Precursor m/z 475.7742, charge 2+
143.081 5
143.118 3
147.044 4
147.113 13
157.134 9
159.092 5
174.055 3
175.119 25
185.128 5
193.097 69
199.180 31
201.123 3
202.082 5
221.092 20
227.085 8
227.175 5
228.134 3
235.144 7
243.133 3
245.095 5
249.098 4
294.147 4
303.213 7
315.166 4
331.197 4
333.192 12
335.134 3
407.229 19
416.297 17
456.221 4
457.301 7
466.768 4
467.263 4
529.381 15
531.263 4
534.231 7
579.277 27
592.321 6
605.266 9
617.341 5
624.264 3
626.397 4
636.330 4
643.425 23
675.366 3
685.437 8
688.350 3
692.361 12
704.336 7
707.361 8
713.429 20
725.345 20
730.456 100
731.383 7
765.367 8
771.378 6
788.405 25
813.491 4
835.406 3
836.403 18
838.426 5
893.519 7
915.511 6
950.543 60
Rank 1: GYSNLLKR - 0.99
Calculated mass: 949.5345 Da
Error: -0.7 ppm
Matched intensity: 55%
Backbone bonds with an ion: 7 of 7
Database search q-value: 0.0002
Residues whose order the peaks leave open: none
Fragment assignments: y1 175.119; y2 303.213; y3 416.297; y4 529.381; y5 643.425; y6 730.456; y7 893.519; b2 221.092; y5-NH3 626.397; y6-NH3 713.429; a2 193.097; p-H2O²⁺ 466.768; p-NH3²⁺ 467.263; p 950.543; int(LL-CO) 199.180; int(SN) 202.082; int(LL) 227.175; int(NL) 228.134; int(SNL) 315.166

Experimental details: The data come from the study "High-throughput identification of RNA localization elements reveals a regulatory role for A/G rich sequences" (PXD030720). Material from Mus musculus was analysed. Experimental condition: material: RNA pull-down eluate from differentiated neuronal cell lysate; extract: desthiobiotinylated RNA affinity purification. Digestion was done with trypsin. Spectra were acquired on Q Exactive HF. Where isotope peaks gave a fragment's charge, it was converted to its singly charged m/z.